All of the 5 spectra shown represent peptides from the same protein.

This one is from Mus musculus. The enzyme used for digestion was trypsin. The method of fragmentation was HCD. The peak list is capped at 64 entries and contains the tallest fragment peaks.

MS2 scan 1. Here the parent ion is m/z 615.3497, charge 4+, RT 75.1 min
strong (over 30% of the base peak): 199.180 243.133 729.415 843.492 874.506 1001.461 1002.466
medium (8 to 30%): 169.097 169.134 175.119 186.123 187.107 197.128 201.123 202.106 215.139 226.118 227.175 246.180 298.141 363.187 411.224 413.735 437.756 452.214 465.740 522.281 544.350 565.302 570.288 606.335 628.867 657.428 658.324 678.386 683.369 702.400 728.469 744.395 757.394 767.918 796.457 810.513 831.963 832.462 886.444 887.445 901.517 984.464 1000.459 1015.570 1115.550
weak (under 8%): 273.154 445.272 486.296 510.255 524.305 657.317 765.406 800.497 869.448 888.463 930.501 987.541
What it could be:
1) SGKPAELLKMFGIDKDAIVQAVK (prob. 99%)
Matched peaks:
246.180 → y2+
273.154 → b3+
298.141 → PAE internal
411.224 → PAEL internal
413.735 → y8-NH3++
445.272 → y4+
486.296 → y9++
524.305 → PAELL internal
544.350 → y5+
570.288 → b6+
628.867 → y12++
657.428 → y6+
683.369 → b7+
702.400 → y13++
728.469 → y7+
729.415 → y20+++
744.395 → b14++
767.918 → y14++
796.457 → b8+
831.963 → y15++
832.462 → y15++ isotope
843.492 → y8+

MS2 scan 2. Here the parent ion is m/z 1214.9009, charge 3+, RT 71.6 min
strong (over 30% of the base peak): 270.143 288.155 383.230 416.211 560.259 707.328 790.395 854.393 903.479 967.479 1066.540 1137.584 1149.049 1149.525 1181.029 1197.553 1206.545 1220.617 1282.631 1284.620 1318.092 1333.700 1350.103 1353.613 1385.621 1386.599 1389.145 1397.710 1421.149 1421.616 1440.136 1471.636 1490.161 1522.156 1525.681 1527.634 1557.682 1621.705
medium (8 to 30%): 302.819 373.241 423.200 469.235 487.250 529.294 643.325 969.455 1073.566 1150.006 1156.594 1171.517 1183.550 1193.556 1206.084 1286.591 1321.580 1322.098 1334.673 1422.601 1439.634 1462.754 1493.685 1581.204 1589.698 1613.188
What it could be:
1) ISSIQATTAAGSGHPTSC(+57.02)C(+57.02)SAAEIM(+15.99)AVLFFHTM(+15.99)R (prob. 99%)
Matched peaks:
270.143 → b3-H2O+
288.155 → b3+
383.230 → b4-H2O+
416.211 → SSIQ internal
423.200 → y3+
529.294 → b5+
560.259 → y4+
643.325 → y5-CH4SO+
707.328 → y5+
790.395 → y13-H2O++
854.393 → y6+
903.479 → y7-CH4SO+
967.479 → y7+
1066.540 → y8+
1137.584 → y9+
1171.517 → b24-NH3++
1181.029 → y20++
1193.556 → precursor-CH4SO+++
1220.617 → y10-CH4SO+
1282.631 → b14+
1284.620 → y10+
1318.092 → y24-CH4SO++
1321.580 → y23++
1333.700 → y11-CH4SO+
1350.103 → y24++
1353.613 → y25-CH4SO++
1385.621 → y25++
1397.710 → y11+
1421.149 → y26++
1462.754 → b16-H2O+
1471.636 → y27++
1522.156 → y28++
1557.682 → y29++
1613.188 → y30-NH3++
1621.705 → y30++

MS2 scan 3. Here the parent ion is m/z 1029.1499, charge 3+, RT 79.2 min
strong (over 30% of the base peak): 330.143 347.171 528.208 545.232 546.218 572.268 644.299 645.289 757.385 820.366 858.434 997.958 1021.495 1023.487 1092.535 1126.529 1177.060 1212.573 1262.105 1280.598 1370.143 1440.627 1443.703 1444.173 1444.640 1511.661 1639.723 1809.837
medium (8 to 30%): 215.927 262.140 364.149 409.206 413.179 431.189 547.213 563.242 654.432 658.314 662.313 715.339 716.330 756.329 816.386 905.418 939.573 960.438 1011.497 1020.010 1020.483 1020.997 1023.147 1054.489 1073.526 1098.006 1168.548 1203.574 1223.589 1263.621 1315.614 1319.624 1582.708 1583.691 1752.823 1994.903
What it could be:
1) QAFTDVATGSLGQGLGAAC(+57.02)GMAYTGKYFDK (prob. 99%)
Matched peaks:
262.140 → y2+
330.143 → b3-NH3+
347.171 → b3+
364.149 → FTD internal
409.206 → y3+
431.189 → b4-NH3+
545.232 → b5-H2O+
546.218 → b5-NH3+
563.242 → b5+
572.268 → y4+
644.299 → b6-H2O+
645.289 → b6-NH3+
662.313 → b6+
715.339 → b7-H2O+
716.330 → b7-NH3+
756.329 → y13++
757.385 → y6+
816.386 → b8-H2O+
820.366 → y15++
858.434 → y7+
905.418 → y17++
960.438 → b10-H2O+
997.958 → y19++
1021.495 → y8+
1023.147 → precursor-H2O+++
1023.487 → precursor-NH3+++
1054.489 → y20++
1073.526 → b11-H2O+
1092.535 → y9+
1098.006 → y21++
1126.529 → y22++
1168.548 → y23-NH3++
1177.060 → y23++
1203.574 → y24-H2O++
1212.573 → y24++
1223.589 → y10+
1262.105 → y25++
1280.598 → y11+
1315.614 → b14-H2O+
1319.624 → y26++
1370.143 → y27++
1440.627 → y12+
1511.661 → y13+
1582.708 → y14+
1639.723 → y15+
1752.823 → y16+
1809.837 → y17+
1994.903 → y19+

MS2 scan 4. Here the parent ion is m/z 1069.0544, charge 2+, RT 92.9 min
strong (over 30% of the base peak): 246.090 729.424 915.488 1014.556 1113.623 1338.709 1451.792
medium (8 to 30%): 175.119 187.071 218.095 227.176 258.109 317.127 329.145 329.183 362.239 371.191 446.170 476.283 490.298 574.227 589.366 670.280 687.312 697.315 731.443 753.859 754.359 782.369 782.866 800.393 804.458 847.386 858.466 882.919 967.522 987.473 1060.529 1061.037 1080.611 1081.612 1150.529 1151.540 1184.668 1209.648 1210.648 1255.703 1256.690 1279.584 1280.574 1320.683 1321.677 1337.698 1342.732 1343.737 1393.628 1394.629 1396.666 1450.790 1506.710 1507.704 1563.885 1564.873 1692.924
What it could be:
1) NMAEQIIQEIYSQVQSKK (prob. 99%)
Matched peaks:
218.095 → a2+
246.090 → b2+
317.127 → b3+
329.145 → AEQ internal
362.239 → y3+
371.191 → EQI internal
446.170 → b4+
490.298 → y4+
574.227 → b5+
589.366 → y5+
670.280 → b6-NH3+
687.312 → b6+
800.393 → b7+
804.458 → y7+
967.522 → y8+
1060.529 → precursor-NH3++
1061.037 → precursor-NH3++ isotope
1080.611 → y9+
1081.612 → y9+ isotope
1209.648 → y10+
1210.648 → y10+ isotope
1320.683 → y11-NH3+
1321.677 → y11-NH3+ isotope
1337.698 → y11+
1338.709 → y11+ isotope
1450.790 → y12+
1451.792 → y12+ isotope
1563.885 → y13+

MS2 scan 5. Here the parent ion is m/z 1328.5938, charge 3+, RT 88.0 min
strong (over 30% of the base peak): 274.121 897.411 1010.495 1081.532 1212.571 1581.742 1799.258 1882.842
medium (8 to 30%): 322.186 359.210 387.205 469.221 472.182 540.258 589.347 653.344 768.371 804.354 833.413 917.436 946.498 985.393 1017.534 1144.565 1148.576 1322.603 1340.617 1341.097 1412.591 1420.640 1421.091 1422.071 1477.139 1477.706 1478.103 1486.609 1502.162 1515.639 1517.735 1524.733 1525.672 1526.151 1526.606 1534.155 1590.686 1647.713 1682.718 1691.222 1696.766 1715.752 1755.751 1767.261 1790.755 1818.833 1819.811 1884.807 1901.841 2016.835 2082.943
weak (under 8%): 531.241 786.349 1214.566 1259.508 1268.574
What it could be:
1) MAAISESNINLC(+57.02)GSHC(+57.02)GVSIGEDGPSQMALEDLAM(+15.99)FR (prob. 99%)
Matched peaks:
274.121 → b3+
322.186 → y2+
359.210 → a4+
387.205 → b4+
469.221 → y3+
540.258 → y4+
589.347 → y5-CH4SO+
653.344 → y5+
768.371 → y6+
786.349 → b8-H2O+
804.354 → b8+
833.413 → y7-CH4SO+
897.411 → y7+
917.436 → b9+
946.498 → y8-CH4SO+
1010.495 → y8+
1017.534 → y9-CH4SO+
1081.532 → y9+
1144.565 → b11+
1148.576 → y10-CH4SO+
1212.571 → y10+
1268.574 → y23++
1322.603 → precursor-H2O+++
1340.617 → y11+
1477.139 → y27++
1502.162 → y28-CH4SO++
1517.735 → y14-CH4SO+
1524.733 → y13+
1525.672 → y28-NH3++
1534.155 → y28++
1581.742 → y14+
1647.713 → y30++
1682.718 → y31-NH3++
1691.222 → y31++
1696.766 → y15+
1755.751 → y32++
1790.755 → y33-NH3++
1799.258 → y33++
1818.833 → y17-CH4SO+
1882.842 → y17+
1884.807 → b18-NH3+
1901.841 → b18+
2082.943 → y19+

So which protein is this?
Transketolase (Tkt, P40142).

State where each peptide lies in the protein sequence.
ISSIQATTAAGSGHPTSCCSAAEIMAVLFFHTMR (24-57), QAFTDVATGSLGQGLGAACGMAYTGKYFDK (115-144), NMAEQIIQEIYSQVQSKK (265-282), MAAISESNINLCGSHCGVSIGEDGPSQMALEDLAMFR (402-438), SGKPAELLKMFGIDKDAIVQAVK (595-617).

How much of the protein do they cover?
A total of 142 of 623 residues (23%).